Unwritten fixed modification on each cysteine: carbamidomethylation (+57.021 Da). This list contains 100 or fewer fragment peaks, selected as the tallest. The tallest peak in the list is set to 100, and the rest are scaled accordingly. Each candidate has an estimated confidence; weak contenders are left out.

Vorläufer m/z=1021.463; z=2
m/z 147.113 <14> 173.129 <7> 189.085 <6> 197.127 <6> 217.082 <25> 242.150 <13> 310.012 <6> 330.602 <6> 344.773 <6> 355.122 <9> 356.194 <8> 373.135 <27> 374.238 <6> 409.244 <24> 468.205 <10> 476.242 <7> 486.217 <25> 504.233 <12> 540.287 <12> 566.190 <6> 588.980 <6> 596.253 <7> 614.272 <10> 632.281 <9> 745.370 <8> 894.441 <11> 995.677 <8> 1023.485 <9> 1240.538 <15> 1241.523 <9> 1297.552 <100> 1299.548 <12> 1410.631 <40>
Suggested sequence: SESSLQIGGCEGPEAMYVK [very strong, 99%]
PTMs: only the fixed ones
Molecular formula: C85H136N22O32S2
Calculated mass: 2040.9132 Da
Share of listed intensity explained: 77%
Source protein: Elongin-C (TRIADDRAFT_37956, B3S185)
Location: 8-26
Observed mass: 2040.911 Da
Peak labels:
1297.552 → y12
1410.631 → y13
373.135 → b4-H2O
486.217 → b5-H2O
217.082 → b2
409.244 → y3
1240.538 → y11
147.113 → y1
242.150 → int LQ
540.287 → y4
504.233 → b5
894.441 → y8
614.272 → b6-H2O
1023.485 → y9
632.281 → b6
356.194 → int QIGG
745.370 → b7
189.085 → a2

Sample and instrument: The sample was obtained from Trichoplax sp. H2. The sample: material: whole animals. Proteins were subjected to digestion with trypsin. The mass spectrometer used was Q Exactive, with HCD as the fragmentation method.